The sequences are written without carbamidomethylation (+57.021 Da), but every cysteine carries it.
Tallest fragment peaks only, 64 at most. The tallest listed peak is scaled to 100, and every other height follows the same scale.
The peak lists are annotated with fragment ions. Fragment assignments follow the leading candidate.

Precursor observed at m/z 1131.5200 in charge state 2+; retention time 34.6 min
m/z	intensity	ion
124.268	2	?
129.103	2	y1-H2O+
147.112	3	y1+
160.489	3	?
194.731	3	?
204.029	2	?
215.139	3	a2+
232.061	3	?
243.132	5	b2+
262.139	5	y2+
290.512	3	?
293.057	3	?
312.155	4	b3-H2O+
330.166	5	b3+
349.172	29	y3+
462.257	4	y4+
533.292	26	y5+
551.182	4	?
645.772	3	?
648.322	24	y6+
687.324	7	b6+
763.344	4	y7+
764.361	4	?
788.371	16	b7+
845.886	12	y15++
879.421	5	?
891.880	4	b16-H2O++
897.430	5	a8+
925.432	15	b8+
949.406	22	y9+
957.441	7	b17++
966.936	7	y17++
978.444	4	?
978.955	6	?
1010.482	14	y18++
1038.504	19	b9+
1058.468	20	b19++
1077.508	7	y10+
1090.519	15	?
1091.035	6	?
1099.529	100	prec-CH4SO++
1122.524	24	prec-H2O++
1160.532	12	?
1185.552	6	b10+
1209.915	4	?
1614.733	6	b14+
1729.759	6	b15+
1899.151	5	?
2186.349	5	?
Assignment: LESLEDTHIM[Oxidation]KGEDDALSDK
Chance of being right: 90%
PTMs: oxidation on M10 | Calculated mass: 2261.0369 Da | Error: -5.1 ppm | Explained intensity: 82% | Bonds covered: 16 of 19 | Taxon: Homo sapiens | Neutral mass: 2261.025 Da | Order taken from the database: L1-E2, L4-E5, G12-E13

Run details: In terms of species, the sample is from Homo sapiens. Digest: trypsin. Peptide fragmentation: HCD.